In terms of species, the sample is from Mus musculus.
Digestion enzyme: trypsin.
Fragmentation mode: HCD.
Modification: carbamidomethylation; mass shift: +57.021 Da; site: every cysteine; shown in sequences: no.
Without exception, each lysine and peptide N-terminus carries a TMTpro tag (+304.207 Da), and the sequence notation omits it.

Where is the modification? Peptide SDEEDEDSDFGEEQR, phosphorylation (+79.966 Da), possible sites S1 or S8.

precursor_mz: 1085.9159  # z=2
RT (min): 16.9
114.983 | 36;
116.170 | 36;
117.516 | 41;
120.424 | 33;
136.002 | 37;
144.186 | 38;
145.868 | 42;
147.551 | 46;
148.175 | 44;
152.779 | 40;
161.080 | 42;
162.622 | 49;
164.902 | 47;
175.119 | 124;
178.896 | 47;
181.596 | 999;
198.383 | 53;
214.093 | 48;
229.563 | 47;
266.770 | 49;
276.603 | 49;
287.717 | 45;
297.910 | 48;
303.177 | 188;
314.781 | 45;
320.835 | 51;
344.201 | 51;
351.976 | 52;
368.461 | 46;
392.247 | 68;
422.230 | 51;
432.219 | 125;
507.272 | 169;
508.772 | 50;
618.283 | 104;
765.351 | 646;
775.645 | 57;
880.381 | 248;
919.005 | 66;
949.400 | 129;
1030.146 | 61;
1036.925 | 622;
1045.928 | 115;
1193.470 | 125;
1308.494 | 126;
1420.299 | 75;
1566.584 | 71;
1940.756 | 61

S8 is the modified position, so the peptide reads SDEEDEDS(ph)DFGEEQR. The fragment evidence, b1 at 392.247 and b2 at 507.272, agrees with S8 but not with S1.

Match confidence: high
What each peak is:
y1: 175.119
y2: 303.177
b1: 392.247
y3: 432.219
b2: 507.272
y5: 618.283
b4: 765.351
b5: 880.381
y8-H3PO4: 949.400
prec-H3PO4++: 1036.925
b8-H3PO4: 1193.470
b9-H3PO4: 1308.494
y13-H3PO4: 1566.584